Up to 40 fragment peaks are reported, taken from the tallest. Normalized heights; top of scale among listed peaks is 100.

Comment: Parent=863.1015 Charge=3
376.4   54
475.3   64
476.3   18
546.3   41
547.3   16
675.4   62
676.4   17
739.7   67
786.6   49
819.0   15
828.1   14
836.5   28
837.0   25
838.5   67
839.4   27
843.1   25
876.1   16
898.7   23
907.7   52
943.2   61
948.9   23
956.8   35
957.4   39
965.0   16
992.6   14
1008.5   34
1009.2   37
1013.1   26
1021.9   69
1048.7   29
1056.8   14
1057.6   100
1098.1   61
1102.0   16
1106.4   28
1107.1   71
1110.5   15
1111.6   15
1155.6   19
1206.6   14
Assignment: LSANWMAAAGHPGEDAGLYEAVK[TMT6plex]
Reliability: almost certain, 99%
Modified residues: a TMT 6/10/11-plex tag on K23
Elemental formula: C112[13C]4H176N29[15N]O35S
Calculated mass: 2586.2740 Da
Precursor error: +3.4 ppm
Explained intensity: 57%
Bonds covered: 12 of 22
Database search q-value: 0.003
Protein: Phosphoribosylformylglycinamidine synthase (purL, Q8XA46)
Organism: Escherichia coli
Measured neutral mass: 2586.283 Da
Order not shown by the fragments: L1-N4, W5-M6, G10-H11, P12-A16
Assigned peaks:
376.4 → y1
475.3 → y2
476.3 → y2+i
546.3 → y3
547.3 → y3+i
675.4 → y4
676.4 → y4+i
739.7 → y12^2
819.0 → b17^2
836.5 → y14^2
838.5 → y5
839.4 → y5+i
907.7 → y16^2
943.2 → y17^2
956.8 → b19^2
1008.5 → y7
1021.9 → b20^2
1056.8 → b21^2
1102.0 → y19^2
1106.4 → b22^2
1110.5 → b11

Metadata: Sampled organism(s): Escherichia coli. The sample: strain: DH5-alpha; material: cell lysate digest; medium: LB broth. The sample was digested using trypsin. Note that the data were acquired on Orbitrap Fusion with CID fragmentation. MS2 resolution: low (0.5 m/z tolerance).